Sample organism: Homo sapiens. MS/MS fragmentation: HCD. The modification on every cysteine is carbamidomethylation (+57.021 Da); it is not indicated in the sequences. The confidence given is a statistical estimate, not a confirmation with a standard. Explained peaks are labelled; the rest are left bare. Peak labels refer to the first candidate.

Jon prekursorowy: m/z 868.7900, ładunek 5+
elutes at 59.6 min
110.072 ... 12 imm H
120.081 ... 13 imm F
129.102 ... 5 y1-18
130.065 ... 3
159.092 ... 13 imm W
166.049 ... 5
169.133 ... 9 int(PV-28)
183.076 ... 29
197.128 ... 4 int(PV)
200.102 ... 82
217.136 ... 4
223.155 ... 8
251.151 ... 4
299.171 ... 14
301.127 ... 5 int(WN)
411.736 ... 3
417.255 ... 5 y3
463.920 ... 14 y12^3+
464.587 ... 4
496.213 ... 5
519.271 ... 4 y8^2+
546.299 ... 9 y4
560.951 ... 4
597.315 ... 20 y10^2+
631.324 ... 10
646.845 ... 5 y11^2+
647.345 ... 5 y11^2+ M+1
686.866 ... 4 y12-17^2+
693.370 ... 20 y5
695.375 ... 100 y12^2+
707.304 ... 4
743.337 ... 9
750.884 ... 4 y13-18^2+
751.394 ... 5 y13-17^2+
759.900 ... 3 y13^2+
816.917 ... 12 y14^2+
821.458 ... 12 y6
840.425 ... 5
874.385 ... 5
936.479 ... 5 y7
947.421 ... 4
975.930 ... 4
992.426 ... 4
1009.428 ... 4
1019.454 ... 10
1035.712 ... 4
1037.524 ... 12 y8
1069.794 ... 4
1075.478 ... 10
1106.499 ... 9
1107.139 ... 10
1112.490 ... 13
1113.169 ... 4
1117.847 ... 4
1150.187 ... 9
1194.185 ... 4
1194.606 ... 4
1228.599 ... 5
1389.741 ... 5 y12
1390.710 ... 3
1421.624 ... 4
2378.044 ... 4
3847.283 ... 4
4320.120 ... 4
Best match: (ac)-VGSWNMLESAAHPGWFICTSCNCNEPVGVTDKFENRK (90%)
Mods: acetylation on the N-terminus
Mass error: -4.8 ppm
Explained intensity: 49%
Cleavages seen: 11 of 36
Species: Homo sapiens
Precursor neutral mass: 4338.914 Da
Order not shown by the fragments: V1-C23, G28-V29, N35-K37